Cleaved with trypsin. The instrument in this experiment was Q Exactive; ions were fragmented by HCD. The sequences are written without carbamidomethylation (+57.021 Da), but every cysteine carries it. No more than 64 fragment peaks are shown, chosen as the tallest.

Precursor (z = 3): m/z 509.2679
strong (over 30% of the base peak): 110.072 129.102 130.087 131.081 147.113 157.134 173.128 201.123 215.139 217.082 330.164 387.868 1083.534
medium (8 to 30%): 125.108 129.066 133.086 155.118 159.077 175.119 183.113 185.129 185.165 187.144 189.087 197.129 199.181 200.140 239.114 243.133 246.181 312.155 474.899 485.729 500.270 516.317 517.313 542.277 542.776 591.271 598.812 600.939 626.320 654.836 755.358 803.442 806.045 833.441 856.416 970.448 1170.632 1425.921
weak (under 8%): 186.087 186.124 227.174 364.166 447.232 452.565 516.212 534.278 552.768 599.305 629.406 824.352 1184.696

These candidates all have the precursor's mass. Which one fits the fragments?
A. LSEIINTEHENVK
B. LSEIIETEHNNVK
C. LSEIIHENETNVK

Final answer: A, LSEIINTEHENVK. Matching the b and y ions to the spectrum gives 12 for A, 9 for B and 9 for C.

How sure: almost certain
Explained peaks: 129.102 is y1-H2O | 110.072 is imm. H | 147.113 is y1 | 217.082 is internal SE | 173.128 is a2 | 215.139 is internal EI-CO | 130.087 is y1-NH3 | 330.164 is b3 | 201.123 is b2 | 1083.534 is y9 | 542.776 is y9 2+ 13C | 485.729 is y8 2+ | 199.181 is internal II-CO | 183.113 is b2-H2O | 189.087 is internal SE-CO | 970.448 is y8 | 626.320 is y5 | 542.277 is y9 2+ | 312.155 is b3-H2O | 243.133 is internal EI | 856.416 is y7 | 598.812 is y10 2+ | 246.181 is y2 | 654.836 is y11-NH3 2+ | 755.358 is y6 | 227.174 is internal II